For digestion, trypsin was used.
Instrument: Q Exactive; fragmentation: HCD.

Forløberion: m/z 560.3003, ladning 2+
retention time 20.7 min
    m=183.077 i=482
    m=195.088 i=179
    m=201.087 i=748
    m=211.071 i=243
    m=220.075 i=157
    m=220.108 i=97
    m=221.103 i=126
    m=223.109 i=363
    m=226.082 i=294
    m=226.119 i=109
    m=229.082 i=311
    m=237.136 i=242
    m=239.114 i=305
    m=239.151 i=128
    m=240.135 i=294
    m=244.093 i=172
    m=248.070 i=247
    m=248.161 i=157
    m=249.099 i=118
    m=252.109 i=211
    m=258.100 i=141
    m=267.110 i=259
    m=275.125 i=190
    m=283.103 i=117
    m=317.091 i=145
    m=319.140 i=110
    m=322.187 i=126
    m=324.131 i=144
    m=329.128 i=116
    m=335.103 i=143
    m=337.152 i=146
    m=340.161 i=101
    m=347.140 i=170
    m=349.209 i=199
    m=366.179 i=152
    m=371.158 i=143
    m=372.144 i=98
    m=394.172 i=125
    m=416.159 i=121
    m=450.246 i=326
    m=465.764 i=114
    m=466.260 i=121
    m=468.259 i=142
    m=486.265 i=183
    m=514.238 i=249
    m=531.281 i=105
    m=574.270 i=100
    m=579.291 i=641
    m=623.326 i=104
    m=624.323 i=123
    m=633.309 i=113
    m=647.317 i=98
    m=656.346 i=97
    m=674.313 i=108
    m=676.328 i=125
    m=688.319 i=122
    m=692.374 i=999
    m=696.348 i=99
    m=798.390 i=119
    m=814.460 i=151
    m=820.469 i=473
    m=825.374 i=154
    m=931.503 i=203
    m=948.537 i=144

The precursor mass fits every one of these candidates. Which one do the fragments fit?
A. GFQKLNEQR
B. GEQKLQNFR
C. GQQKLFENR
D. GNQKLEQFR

Candidate D. Matched b and y ion counts: 0 for A, 1 for B, 0 for C and 6 for D.

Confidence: 99%
Labelled peaks: [(692.374, "y5"), (579.291, "y4"), (820.469, "y6"), (450.246, "y3"), (931.503, "y7-17"), (948.537, "y7"), (322.187, "y2"), (466.260, "y7-17^2"), (283.103, "b3-17"), (465.764, "y7-18^2")]